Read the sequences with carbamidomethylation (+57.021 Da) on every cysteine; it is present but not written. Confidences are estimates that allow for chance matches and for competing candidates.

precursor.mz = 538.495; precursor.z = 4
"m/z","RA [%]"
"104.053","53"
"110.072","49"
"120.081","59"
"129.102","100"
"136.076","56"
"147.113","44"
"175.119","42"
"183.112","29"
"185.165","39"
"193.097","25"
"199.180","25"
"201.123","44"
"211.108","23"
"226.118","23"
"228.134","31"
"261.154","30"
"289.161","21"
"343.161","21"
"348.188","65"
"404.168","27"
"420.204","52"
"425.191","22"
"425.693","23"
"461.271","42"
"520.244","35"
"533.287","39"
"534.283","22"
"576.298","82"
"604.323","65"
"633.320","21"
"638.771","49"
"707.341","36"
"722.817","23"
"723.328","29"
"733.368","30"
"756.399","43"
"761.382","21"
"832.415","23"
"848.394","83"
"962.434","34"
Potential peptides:
1. (+27.99)-HTHIDKPDCSGPAMDISNK (20%)
2. HT(+27.99)HIDKPDCSGPAMDISNK (10%)
Fragment annotation (best match): M immonium (104.053) | H immonium (110.072) | y1-H2O (129.102) | y1 (147.113) | int(GPA) (226.118) | y2 (261.154) | y3 (348.188) | b3 (404.168) | y4 (461.271) | y5 (576.298) | b11^2+ (638.771) | y6 (707.341) | b13^2+ (722.817)

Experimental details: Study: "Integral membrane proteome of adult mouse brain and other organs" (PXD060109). Sample source (organism): Mus musculus. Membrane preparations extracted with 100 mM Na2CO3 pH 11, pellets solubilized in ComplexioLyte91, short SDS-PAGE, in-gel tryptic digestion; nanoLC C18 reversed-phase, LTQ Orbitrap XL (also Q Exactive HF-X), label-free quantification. Sample details: genotype: wild type; material: spleen; extract: integral membrane fraction (carbonate-extracted); time: adult. enzyme=trypsin.